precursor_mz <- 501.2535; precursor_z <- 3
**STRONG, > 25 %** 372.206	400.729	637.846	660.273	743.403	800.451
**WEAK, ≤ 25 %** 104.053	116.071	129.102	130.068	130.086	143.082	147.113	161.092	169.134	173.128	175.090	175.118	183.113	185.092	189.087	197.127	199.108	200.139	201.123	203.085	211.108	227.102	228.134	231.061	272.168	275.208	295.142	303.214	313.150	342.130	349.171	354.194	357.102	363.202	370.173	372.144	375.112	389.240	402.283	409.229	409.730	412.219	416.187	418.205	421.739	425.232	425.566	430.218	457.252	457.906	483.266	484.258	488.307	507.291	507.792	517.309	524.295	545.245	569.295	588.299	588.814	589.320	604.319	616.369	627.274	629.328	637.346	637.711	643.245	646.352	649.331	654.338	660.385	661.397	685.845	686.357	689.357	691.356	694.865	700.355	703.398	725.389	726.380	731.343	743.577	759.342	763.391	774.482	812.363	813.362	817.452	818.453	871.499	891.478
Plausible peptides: {"RSWDDVPEDVKR": 0.99}
Calculated mass: 1500.7321 Da
Explained intensity: 46%
Protein: FeS assembly protein SufB (Amuc_0488, B2UNV6)
Protein's organism: Akkermansia muciniphila
Measured neutral mass: 1500.739 Da
Residues the ladder does not order: R1-W3
Fragment assignments:
internal VP-28: 169.134
y(1): 175.118
internal VP: 197.127
internal PE-28: 199.108
internal PE: 227.102
internal DD: 231.061
y(2): 303.214
internal PED: 342.130
y(6)-18(2+): 363.202
y(6)(2+): 372.206
y(3): 402.283
y(7)(2+): 421.739
b(3): 430.218
y(4): 517.309
b(4): 545.245
internal PEDVK: 569.295
y(5)-17: 629.328
b(5)-17: 643.245
y(5): 646.352
b(5): 660.273
y(6)-18: 725.389
y(6)-17: 726.380
a(6): 731.343
y(6): 743.403
b(6): 759.342

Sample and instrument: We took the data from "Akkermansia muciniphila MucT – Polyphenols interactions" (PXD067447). Species of origin: Akkermansia muciniphila ATCC BAA-835. Sample details: strain: MucT (ATCC BAA-835); material: cells; medium: basal medium; treatment: vehicle control; time: 21 h. Proteolysis: trypsin. Note that the data were acquired on Orbitrap Exploris 480 with HCD fragmentation.